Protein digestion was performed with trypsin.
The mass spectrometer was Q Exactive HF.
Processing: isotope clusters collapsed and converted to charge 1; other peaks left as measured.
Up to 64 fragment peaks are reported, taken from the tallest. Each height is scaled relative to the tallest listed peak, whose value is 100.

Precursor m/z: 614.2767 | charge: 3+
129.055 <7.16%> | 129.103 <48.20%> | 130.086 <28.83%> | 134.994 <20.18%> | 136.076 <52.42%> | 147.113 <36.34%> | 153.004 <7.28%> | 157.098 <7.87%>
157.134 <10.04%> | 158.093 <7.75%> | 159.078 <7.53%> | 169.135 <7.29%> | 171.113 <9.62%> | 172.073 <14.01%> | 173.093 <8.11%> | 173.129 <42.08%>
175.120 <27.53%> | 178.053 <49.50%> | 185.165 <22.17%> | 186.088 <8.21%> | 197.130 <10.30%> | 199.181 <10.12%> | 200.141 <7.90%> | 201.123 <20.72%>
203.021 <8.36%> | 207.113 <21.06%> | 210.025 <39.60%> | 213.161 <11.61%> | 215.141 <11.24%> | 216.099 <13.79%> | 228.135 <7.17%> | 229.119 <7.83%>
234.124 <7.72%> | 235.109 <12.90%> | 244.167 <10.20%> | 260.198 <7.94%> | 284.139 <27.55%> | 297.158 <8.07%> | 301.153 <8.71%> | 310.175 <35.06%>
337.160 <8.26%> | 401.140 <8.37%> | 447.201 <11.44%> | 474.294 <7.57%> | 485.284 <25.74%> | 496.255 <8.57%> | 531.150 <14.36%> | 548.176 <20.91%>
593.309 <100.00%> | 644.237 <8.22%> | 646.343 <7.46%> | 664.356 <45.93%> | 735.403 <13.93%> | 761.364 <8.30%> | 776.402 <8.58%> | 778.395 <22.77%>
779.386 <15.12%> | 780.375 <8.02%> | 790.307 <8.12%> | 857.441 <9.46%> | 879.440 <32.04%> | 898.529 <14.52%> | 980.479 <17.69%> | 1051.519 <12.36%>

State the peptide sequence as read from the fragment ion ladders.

Converting the precursor at m/z 614.2767 (3+) to neutral mass gives 1839.808 Da.

y-ion series, C-terminus onward, starting at 19.018 (water plus a proton):
y1 147.113: +128.095 = K
y2 310.175: +163.062 = Y
y3 496.255: +186.080 = W
y4 593.309: +97.054 = P
y5 664.356: +71.047 = A
y6 778.395: +114.039 = N
y7 879.440: +101.045 = T
y8 980.479: +101.039 = T
y9 1051.519: +71.040 = A
Beyond the last y ion, up to the whole peptide (MH+): 789.30 = an unresolved gap

b series (read from the N-terminus; start 1.007, a proton):
b2 172.073: +171.066 = a gap consistent with G + N
b4 401.140: +229.067 = a gap consistent with D + N
b5 548.176: +147.036 = M(+15.99)
b7 790.307: +242.131 = a gap consistent with E + L/I, or K + N

Together the steps give <171.066><229.067>M[+15.9949]<242.131>ATTNAPWYK, with each open stretch written as its mass.

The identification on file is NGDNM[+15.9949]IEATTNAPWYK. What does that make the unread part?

The gap of 171.066 is NG, calculated 171.064.
The gap of 229.067 is DN, calculated 229.070.
The gap of 242.131 is IE, calculated 242.127.
Calculated mass 1839.810 Da; observed 1839.808 Da.

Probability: 99%
Fragment matches: y1 (147.113), y2 (310.175), y3 (496.255), y4 (593.309), y4²⁺ (297.158), y5 (664.356), y6 (778.395), y7 (879.440), y8 (980.479), y9 (1051.519), b2 (172.073), b4 (401.140), b5 (548.176), b7 (790.307), y1-H2O (129.103), y1-NH3 (130.086), y6-NH3 (761.364), b5-NH3 (531.150), b6-NH3 (644.237), internal NA-CO (158.093), internal AT (173.093), internal NA (186.088), internal TN (216.099), internal PW (284.139), internal PWY (447.201), imm(Y) (136.076)